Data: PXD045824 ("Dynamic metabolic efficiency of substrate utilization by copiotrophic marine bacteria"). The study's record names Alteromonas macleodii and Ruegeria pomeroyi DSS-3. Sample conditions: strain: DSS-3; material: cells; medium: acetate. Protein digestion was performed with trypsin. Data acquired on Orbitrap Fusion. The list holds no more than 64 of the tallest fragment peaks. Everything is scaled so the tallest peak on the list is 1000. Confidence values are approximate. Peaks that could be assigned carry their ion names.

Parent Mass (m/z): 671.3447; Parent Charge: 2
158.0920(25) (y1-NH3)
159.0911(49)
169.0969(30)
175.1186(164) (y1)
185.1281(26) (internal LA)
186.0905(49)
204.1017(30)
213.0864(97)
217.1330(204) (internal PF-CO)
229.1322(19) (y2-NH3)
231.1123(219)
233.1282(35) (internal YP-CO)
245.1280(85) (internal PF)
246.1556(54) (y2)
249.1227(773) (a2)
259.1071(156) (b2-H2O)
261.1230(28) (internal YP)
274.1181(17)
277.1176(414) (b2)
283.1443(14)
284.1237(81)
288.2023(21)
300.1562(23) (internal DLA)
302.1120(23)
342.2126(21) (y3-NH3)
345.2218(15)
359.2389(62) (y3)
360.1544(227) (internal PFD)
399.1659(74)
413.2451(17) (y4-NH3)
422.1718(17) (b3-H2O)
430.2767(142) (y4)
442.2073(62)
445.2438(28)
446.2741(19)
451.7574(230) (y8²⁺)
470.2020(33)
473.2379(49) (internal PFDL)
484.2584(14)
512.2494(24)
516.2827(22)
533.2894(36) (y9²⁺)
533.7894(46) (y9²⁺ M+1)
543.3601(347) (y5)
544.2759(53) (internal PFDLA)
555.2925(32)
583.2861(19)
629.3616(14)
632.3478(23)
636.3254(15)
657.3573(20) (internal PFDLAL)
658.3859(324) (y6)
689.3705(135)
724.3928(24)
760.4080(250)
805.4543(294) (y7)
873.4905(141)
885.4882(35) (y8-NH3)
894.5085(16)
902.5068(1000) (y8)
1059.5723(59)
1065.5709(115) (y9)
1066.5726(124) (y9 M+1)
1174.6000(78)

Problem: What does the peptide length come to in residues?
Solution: 11 residues long.

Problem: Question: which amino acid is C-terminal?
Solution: R, arginine.

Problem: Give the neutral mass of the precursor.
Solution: 1340.675 Da, the result of (m/z minus 1.00728) times 2.

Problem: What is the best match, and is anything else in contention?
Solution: EFYPFDLALAR
Probability: 99%
Likely co-fragmented peptide: APDWLAGWTGIR/2 at m/z 671.85, with b2 at 169.0969, b3 at 284.1237, y2 at 288.2023, y3 at 345.2218, y4 at 446.2741, b4 at 470.2020, b5 at 583.2861, y5 at 632.3478, y6 at 689.3705, y7 at 760.4080, y8 at 873.4905, y9 at 1059.5723, y10 at 1174.6000